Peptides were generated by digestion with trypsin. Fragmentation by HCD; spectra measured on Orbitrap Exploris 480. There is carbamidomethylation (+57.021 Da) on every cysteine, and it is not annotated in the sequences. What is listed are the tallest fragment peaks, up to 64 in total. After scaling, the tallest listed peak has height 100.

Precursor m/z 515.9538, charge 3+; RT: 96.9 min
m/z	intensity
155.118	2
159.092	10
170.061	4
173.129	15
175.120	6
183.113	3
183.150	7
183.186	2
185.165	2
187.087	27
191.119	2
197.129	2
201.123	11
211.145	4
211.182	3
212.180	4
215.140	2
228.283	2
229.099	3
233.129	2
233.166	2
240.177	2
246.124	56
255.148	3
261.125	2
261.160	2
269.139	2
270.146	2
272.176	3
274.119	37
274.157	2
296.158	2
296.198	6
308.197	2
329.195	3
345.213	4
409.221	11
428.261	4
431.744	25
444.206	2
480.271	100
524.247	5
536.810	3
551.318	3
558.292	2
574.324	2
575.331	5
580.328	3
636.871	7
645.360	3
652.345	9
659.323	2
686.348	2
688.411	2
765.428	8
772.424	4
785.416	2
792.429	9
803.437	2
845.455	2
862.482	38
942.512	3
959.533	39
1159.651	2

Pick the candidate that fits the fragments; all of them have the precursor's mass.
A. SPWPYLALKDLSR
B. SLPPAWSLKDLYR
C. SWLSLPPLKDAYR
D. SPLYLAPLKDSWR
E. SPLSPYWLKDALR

C, SWLSLPPLKDAYR. Looking at matched b and y ions, we get 1 for A, 3 for B, 14 for C, 3 for D and 1 for E.

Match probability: 99%
Peak annotations:
mz,ion
159.092,imm W
173.129,int LS-CO
175.120,y1
183.113,int LS-H2O
183.150,int LP-CO
201.123,int LS
211.145,int LP
246.124,a2
274.119,b2
308.197,int LPP
409.221,y3
431.744,y7++
480.271,y8++
524.247,y4
536.810,y9++
551.318,int PPLKD
580.328,y10++
636.871,y11++
652.345,y5
765.428,y6
845.455,y7-NH3
862.482,y7
942.512,y8-NH3
959.533,y8
1159.651,y10